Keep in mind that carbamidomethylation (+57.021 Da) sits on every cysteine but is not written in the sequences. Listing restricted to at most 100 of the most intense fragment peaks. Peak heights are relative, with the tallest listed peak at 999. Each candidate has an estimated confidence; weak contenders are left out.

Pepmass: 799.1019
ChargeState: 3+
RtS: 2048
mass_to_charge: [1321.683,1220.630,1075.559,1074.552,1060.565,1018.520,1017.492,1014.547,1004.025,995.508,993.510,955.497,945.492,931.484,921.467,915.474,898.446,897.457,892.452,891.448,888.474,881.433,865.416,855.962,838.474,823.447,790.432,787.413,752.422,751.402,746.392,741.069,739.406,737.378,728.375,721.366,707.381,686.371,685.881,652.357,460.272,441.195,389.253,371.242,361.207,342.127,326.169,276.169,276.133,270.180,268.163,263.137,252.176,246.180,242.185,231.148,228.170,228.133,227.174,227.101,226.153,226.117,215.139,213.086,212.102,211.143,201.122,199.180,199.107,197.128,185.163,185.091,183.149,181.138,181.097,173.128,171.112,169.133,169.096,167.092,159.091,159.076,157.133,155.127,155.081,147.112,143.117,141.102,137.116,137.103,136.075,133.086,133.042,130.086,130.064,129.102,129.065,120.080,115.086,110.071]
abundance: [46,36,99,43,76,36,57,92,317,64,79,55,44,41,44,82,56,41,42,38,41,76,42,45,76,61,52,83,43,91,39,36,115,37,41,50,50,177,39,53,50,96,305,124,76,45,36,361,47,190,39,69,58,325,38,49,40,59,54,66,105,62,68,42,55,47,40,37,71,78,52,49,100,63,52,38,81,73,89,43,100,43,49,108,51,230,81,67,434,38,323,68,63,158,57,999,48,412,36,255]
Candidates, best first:
  FKLPKFNFSGSKVQTPEVDVK, confident
Calculated monoisotopic mass: 2394.2947 Da; Precursor mass error: -4.5 ppm; Backbone bonds with an ion: 12 of 20; Protein match: Neuroblast differentiation-associated protein AHNAK (AHNAK, Q09666); Order not fixed by the main ion series: F1-K2, F6-K12, P16-E17
Peak annotations: imm. F at 120.080, y1-H2O at 129.102, y1-NH3 at 130.086, y1 at 147.112, y2-H2O at 228.170, y2 at 246.180, b2 at 276.169, int PEV at 326.169, y3 at 361.207, b3-H2O at 371.242, b3 at 389.253, int PEVD at 441.195, y4 at 460.272, y6 at 686.371, y19+++ at 707.381, int PKFNFS at 721.366, y7 at 787.413, y16++ at 891.448, y8-H2O at 897.457, y8-NH3 at 898.446, y8 at 915.474, y17++ at 955.497, y18-NH3++ at 995.508, y18++ at 1004.025, y9 at 1014.547, y19++ at 1060.565, b19++ at 1075.559

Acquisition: Taxon: Homo sapiens. Sample details: material: primary proximal tubular epithelial cells; method: SILAC spike-in (heavy reference), Q Exactive. The method of fragmentation was HCD.